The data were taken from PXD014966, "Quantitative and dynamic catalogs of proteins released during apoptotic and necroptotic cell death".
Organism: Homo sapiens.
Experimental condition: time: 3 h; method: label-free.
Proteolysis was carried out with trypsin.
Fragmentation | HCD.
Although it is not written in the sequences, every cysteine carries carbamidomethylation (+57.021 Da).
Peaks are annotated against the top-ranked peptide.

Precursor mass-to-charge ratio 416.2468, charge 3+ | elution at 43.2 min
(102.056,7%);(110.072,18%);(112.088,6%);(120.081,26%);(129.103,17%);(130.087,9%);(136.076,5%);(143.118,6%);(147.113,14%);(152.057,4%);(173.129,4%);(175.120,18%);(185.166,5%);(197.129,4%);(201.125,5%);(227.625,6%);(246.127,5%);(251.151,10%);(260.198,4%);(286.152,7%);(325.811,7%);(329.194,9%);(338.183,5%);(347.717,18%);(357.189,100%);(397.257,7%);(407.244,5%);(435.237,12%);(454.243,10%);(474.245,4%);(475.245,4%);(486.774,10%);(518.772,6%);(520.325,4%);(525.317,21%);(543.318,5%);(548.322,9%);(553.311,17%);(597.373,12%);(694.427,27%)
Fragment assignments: y_1 at 147.113 | y_2 at 260.198 | y_3 at 397.257 | y_5 at 597.373 | y_6 at 694.427 | y_6++ at 347.717 | b_2 at 286.152 | b_3 at 357.189 | b_4 at 454.243 | b_4++ at 227.625 | b_5 at 553.311 | y_1-H2O at 129.103 | y_1-NH3 at 130.087 | a_3 at 329.194 | a_5 at 525.317 | int(SL-CO) at 173.129 | int(PV) at 197.129 | int(SL) at 201.125 | int(LH) at 251.151 | int(SLH) at 338.183 | int(PSLH) at 435.237 | int(PSLHL) at 548.322 | imm(E) at 102.056 | imm(H) at 110.072 | imm(R-NH3) at 112.088
Candidate peptides: {"REAPVPSLHLK": "99%"}
Modifications: none
Molecular formula: C56H95N17O15
Precursor error: -0.6 ppm
Intensity explained: 76%
Cleavages seen: 8 of 10
Stretches of unproven order: R1-E2, S7-L8